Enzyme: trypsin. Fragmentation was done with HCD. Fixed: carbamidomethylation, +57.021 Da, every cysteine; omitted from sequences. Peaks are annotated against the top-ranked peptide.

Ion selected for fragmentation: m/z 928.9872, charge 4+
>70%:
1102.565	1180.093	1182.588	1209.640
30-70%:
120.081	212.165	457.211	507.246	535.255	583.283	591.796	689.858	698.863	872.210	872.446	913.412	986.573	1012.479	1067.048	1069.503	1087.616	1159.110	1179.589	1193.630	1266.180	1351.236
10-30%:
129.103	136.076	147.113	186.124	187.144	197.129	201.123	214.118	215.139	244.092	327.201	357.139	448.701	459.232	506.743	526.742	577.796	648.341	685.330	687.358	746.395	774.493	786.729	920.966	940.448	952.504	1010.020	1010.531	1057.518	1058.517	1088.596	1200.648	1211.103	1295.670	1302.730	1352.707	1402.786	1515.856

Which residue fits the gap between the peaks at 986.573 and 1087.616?
The residue matching the gap of 101.043 is threonine (T), residue mass 101.048.

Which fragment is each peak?
y1-H2O 129.10, y1 147.11, int. NV-CO 186.12, int. IT-CO 187.14, int. IT-H2O 197.13, int. LS 201.12, int. NV 214.12, int. IT 215.14, int. EN 244.09, b8-NH3²⁺ 448.70, b8²⁺ 457.21, b4 459.23, b9²⁺ 506.74, b9²⁺ iso1 507.25, b10-NH3²⁺ 526.74, b10²⁺ 535.26, b11-NH3²⁺ 583.28, b11²⁺ 591.80, b12²⁺ 648.34, b6 685.33, b13-H2O²⁺ 689.86, b13²⁺ 698.86, b14-H2O²⁺ 746.40, y7 774.49, b8 913.41, y17²⁺ 952.50, y9 986.57, y18²⁺ 1010.02, b9 1012.48, y19-NH3²⁺ 1058.52, y19²⁺ 1067.05, b10 1069.50, y10 1087.62, y20²⁺ 1102.57, y21²⁺ 1159.11, b11 1182.59, y22²⁺ 1209.64, y23²⁺ 1266.18, b12 1295.67, y25²⁺ 1351.24, y13 1402.79, y14 1515.86

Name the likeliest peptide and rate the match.
TRSNPENNVGLITLANDCEVLTTLTPDTGRILSK, 0.99

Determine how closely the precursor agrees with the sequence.
The error is +2.6 ppm relative to the theoretical m/z of 928.9848.

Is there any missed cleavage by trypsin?
The missed-cleavage count is 2, with no cut after R2 and R30.

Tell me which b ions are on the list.
b4, b6, b8, b9, b10, b11, b12 and b13.